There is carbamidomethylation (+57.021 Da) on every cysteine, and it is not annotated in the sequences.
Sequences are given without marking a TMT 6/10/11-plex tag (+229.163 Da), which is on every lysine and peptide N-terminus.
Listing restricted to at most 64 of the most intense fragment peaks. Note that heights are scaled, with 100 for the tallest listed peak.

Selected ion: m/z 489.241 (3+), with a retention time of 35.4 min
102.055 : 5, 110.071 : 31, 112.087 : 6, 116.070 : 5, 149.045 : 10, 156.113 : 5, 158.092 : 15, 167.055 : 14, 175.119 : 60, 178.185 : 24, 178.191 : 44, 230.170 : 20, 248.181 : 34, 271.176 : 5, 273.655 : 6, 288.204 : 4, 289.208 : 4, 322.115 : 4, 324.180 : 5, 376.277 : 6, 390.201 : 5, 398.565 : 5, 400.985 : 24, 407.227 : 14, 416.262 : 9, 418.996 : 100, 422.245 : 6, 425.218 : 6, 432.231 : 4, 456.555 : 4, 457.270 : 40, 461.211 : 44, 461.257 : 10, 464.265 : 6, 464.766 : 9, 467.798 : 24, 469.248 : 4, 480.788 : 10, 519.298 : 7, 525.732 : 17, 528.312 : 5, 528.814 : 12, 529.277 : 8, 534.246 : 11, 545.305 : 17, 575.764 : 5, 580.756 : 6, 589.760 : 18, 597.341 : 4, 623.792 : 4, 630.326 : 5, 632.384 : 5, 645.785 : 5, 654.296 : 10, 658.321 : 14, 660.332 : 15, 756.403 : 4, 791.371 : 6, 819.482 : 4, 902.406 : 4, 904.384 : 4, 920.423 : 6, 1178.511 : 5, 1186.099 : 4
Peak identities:
E immonium	102.055
R-NH3 immonium	112.087
y1-NH3	158.092
y1	175.119
tag ion	230.170
y2-NH3	271.176
b2++	273.655
y2	288.204
b1	390.201
y3	416.262
b5++	461.211
b6++	525.732
b2-NH3	529.277
y4	545.305
b7-H2O++	580.756
b7++	589.760
b3-NH3	658.321
y5	660.332
y6	791.371
y7-H2O	902.406
b5-NH3	904.384
y7	920.423
b7	1178.511
Best match: CREMDEQIR, 99%
Mods: only the fixed ones
Theoretical neutral mass: 1464.7016 Da
Explained intensity: 36%
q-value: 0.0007
Precursor neutral mass: 1464.701 Da
Stretches of unproven order: none

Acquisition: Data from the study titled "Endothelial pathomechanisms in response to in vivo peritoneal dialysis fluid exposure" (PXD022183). Derived from Homo sapiens. For digestion, trypsin was used. Data were collected with HCD fragmentation on Q Exactive.